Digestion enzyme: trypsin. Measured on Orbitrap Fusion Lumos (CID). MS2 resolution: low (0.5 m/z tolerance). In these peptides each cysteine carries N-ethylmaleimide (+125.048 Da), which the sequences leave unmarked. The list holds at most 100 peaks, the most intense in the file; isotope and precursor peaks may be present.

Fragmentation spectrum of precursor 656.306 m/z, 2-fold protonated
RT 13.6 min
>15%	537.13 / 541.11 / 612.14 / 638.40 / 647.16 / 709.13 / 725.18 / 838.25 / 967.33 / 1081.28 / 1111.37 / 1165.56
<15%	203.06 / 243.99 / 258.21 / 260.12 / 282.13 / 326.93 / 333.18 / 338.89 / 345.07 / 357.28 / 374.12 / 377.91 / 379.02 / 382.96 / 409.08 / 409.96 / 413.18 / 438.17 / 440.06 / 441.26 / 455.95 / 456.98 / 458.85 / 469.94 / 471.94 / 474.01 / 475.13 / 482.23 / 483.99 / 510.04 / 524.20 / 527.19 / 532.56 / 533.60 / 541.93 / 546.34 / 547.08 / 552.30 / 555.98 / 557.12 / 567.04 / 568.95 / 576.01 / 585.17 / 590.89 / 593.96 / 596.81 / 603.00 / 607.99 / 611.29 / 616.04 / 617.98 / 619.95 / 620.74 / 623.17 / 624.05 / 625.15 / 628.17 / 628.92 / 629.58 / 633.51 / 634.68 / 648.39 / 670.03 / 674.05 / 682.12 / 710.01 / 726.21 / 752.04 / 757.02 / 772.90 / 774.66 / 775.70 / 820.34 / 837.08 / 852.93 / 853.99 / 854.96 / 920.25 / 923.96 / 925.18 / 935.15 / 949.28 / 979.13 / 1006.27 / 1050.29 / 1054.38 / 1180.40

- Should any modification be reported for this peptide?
  No, nothing to report.

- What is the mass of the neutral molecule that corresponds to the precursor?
  1310.597 Da, i.e. (m/z − 1.00728) × 2.

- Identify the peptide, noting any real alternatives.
  AEGSEEATYNLK - 99%

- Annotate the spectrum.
  m/z 260.12: y2
m/z 326.93: b4-H2O
m/z 345.07: b4
m/z 374.12: y3
m/z 455.95: b5-H2O
m/z 474.01: b5
m/z 537.13: y4
m/z 547.08: y10-H2O^2
m/z 603.00: b6
m/z 612.14: y11-H2O^2 or y11-NH3^2
m/z 620.74: y11^2
m/z 638.40: y5
m/z 647.16: parent-H2O^2
m/z 674.05: b7
m/z 709.13: y6
m/z 710.01: y6 iso1
m/z 820.34: y7-H2O
m/z 838.25: y7
m/z 920.25: b9-H2O
m/z 949.28: y8-H2O
m/z 967.33: y8
m/z 1054.38: y9
m/z 1111.37: y10

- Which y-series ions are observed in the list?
  y2, y3, y4, y5, y6, y7, y8, y9, y10 and y11.

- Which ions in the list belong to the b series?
  b4, b5, b6 and b7.

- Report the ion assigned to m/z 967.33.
  m/z 967.33 = y8; the last 8 residues (EEATYNLK), charge 1+.